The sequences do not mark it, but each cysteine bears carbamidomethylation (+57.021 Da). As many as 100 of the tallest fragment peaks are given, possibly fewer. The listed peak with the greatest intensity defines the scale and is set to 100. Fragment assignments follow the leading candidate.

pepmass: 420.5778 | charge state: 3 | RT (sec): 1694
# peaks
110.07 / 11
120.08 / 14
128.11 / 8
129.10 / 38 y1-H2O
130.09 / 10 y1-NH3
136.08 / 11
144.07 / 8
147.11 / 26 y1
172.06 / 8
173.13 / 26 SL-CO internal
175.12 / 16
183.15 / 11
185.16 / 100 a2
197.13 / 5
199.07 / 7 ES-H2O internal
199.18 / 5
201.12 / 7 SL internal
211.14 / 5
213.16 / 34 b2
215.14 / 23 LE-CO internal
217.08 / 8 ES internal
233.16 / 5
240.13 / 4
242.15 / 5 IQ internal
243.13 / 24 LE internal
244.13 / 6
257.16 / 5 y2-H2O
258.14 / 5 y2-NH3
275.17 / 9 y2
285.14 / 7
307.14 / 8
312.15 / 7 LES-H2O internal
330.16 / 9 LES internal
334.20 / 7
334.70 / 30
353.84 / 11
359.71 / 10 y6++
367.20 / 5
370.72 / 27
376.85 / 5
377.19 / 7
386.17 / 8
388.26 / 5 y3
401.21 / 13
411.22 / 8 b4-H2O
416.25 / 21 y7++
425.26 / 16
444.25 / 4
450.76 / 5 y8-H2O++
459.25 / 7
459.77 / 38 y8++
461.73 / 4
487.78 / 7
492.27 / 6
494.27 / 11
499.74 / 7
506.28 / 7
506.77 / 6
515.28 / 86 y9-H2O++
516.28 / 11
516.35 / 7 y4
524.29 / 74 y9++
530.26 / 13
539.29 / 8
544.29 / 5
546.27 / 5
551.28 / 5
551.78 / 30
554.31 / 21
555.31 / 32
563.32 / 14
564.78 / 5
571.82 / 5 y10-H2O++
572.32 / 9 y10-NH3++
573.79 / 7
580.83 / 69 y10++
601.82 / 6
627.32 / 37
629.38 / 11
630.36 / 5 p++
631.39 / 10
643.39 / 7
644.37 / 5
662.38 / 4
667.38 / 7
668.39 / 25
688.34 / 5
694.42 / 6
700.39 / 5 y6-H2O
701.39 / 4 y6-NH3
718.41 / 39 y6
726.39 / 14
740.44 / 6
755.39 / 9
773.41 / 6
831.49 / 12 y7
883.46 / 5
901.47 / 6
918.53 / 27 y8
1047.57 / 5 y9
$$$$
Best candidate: VLESLSDKIQK
Confidence: 0.99
Also possible: nothing close
Mods: none; Molecular formula: C55H98N14O19; Theoretical neutral mass: 1258.7133 Da; Error: -1.3 ppm; Intensity explained: 55%; Bond coverage: 9 of 10; Neutral mass: 1258.712 Da; Stretches of unproven order: S6-D7

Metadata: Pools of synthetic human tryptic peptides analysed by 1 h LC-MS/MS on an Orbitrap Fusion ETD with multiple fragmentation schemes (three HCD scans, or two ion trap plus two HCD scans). Sample conditions: run type: standard. How were the ions fragmented? By HCD. The peptides are synthetic standards.